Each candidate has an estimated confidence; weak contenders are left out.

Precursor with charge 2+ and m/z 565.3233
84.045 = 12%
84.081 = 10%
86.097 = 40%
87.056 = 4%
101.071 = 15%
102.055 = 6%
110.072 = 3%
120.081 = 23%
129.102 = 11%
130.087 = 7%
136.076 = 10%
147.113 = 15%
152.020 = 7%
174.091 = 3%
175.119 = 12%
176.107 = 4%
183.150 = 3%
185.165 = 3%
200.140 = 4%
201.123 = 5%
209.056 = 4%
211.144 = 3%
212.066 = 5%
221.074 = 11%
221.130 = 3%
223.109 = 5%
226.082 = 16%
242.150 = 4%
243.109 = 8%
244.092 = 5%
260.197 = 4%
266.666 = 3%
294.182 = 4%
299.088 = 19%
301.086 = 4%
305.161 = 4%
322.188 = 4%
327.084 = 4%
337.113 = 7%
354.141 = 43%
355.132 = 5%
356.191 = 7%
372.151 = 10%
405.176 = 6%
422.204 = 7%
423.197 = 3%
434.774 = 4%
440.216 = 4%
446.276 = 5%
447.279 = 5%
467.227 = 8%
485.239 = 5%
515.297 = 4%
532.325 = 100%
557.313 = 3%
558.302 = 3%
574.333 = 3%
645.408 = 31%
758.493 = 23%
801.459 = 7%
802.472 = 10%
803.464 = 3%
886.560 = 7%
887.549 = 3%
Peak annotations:
ion	m/z
y1	175.119
y2	322.188
y4	532.325
y4 2+	266.666
y5	645.408
y6	758.493
y7	886.560
b2	244.092
b3	372.151
b4	485.239
y2-NH3	305.161
y4-NH3	515.297
b2-H2O	226.082
b3-H2O	354.141
b4-H2O	467.227
a1	102.055
internal IP-CO	183.150
internal IP	211.144
internal QL	242.150
internal NQ	243.109
internal NQL	356.191
E-H2O immonium	84.045
L/I immonium	86.097
N immonium	87.056
Q immonium	101.071
F immonium	120.081
Interpretation: ENQLIPIFR
Certainty: secure, 99%
Elemental formula: C52H84N14O14
Precursor error: +2.6 ppm
Bond coverage: 6 of 8
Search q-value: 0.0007
Neutral mass: 1128.632 Da
Residues whose order the peaks leave open: E1-N2, P6-I7

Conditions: The analysed material came from Maribacter sp. MAR_2009_72. The sample: strain: MAR_2009_72 (DSM 29384); material: cells; medium: HaHa_100V with 0.3 g/L casamino acids; treatment: galactose; dose: 2 g/L; time: harvest at OD600 0.25. The digest was prepared with trypsin. Fragmentation by HCD; spectra measured on Q Exactive HF.